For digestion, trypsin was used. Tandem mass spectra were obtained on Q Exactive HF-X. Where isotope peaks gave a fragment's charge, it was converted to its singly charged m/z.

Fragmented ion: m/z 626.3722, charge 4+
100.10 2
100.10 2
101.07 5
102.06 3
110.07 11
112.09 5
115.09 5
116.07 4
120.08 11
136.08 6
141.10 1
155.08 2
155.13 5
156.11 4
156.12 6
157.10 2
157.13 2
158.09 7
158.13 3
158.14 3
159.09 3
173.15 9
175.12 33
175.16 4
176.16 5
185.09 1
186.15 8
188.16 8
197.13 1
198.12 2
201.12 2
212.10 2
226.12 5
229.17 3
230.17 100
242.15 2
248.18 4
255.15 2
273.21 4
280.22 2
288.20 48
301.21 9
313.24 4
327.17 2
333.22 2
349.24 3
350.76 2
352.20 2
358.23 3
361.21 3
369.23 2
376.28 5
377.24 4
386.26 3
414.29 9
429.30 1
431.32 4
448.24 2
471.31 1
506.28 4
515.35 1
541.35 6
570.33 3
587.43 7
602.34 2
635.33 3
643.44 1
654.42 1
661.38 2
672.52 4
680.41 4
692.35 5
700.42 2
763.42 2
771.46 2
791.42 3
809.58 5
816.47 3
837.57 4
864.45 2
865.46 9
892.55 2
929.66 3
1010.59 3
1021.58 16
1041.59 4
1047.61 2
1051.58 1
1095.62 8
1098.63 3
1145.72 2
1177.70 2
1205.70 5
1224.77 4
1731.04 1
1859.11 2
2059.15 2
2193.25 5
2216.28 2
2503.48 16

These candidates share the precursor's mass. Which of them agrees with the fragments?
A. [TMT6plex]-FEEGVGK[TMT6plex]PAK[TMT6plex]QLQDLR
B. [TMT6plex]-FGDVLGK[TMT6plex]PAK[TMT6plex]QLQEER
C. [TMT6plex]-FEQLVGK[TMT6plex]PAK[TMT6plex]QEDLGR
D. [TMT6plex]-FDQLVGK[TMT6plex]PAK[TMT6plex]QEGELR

A
b and y ions matched to peaks: 10 for A, 2 for B, 3 for C and 3 for D.

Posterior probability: 0.99
Assigned peaks:
mz,ion
175.12,y1
288.20,y2
377.24,b1
506.28,b2
635.33,b3
692.35,b4
791.42,b5
1205.70,b7
1731.04,b10
1859.11,b11
158.09,y1-NH3
349.24,a1
763.42,a5
1177.70,a7
654.42,internal-PAK[TMT6plex]Q
101.07,imm. Q
102.06,imm. E
112.09,imm. R-NH3
120.08,imm. F
230.17,cleaved tag